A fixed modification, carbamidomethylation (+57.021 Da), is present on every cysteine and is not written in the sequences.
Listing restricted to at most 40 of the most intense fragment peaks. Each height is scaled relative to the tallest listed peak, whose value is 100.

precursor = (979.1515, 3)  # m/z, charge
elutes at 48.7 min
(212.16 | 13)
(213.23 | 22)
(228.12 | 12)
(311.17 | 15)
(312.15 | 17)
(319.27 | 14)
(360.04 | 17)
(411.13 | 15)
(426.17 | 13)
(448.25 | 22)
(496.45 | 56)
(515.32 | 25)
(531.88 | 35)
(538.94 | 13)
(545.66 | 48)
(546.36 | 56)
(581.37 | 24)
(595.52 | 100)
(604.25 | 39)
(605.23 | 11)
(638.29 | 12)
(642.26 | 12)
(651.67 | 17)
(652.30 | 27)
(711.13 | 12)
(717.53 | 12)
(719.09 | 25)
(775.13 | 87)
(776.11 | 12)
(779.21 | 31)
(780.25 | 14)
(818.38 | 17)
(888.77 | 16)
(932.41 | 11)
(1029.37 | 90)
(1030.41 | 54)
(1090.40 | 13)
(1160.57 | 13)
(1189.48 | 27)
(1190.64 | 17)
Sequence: IVEHYHPDVVIMDINMPNVN[Deamidated]GVEATK (fairly confident, 95%)
PTMs: deamidation on N20; Molecular formula: C129H203N33O41S2; Calculated mass: 2934.4256 Da; Precursor error: +2.4 ppm; Explained intensity: 71%; Bond coverage: 17 of 25; Taxon: Bacillus subtilis; Residues whose order the peaks leave open: I1-V2, E3-Y5, P7-D8, I14-N15, G21-V22, A24-K26
Fragment matches: 213.23 b2+ | 319.27 y3+ | 360.04 y7++ | 448.25 y4+ | 496.45 b8++ | 515.32 y10++ | 545.66 b9++ | 595.52 b10++ | 604.25 y6+ | 605.23 y6+ M+1 | 642.26 b5+ | 652.30 b11++ | 717.53 b12++ | 719.09 y7+ | 775.13 b13++ | 779.21 b6+ | 780.25 b6+ M+1 | 818.38 y8+ | 888.77 b15++ | 932.41 y9+ | 1029.37 y10+ | 1090.40 b9+ | 1160.57 y11+ | 1189.48 b10+ | 1190.64 b10+ M+1

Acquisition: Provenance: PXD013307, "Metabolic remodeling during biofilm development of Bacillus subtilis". Organism(s): Bacillus subtilis subsp. subtilis NCIB 3610 = ATCC 6051 = DSM 10. The sample: strain: NCIB 3610; material: pellicle biofilm cells; time: 28 h. Proteolysis: trypsin. These are HCD spectra. MS2 resolution: low (0.5 m/z tolerance).